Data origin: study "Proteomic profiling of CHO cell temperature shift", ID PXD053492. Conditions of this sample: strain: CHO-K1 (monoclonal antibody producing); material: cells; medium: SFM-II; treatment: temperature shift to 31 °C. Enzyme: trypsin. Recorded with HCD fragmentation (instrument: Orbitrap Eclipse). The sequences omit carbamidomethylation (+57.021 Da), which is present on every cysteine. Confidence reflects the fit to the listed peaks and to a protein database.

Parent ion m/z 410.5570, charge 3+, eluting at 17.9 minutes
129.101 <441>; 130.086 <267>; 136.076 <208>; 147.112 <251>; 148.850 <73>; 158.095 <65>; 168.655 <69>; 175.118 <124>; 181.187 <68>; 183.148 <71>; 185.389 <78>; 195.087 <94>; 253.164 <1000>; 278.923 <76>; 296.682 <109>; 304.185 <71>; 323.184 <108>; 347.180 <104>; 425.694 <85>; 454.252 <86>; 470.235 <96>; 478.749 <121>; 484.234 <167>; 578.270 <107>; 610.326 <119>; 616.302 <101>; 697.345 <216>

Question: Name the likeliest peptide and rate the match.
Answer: HGKPISSNYVK (almost certain)

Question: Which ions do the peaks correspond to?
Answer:
- 129.101: y1-H2O+
- 130.086: y1-NH3+
- 136.076: imm. Y
- 147.112: y1+
- 195.087: b2+
- 323.184: b3+
- 454.252: y8++
- 484.234: b9-NH3++
- 610.326: y5+
- 697.345: y6+

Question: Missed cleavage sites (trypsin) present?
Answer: None.

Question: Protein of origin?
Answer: ATP-dependent 6-phosphofructokinase (Pfkl, A0A8C2M7T8), residues 270 to 280 (not unique: other genes encoding it, 1).

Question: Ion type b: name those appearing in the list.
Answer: b2 and b3.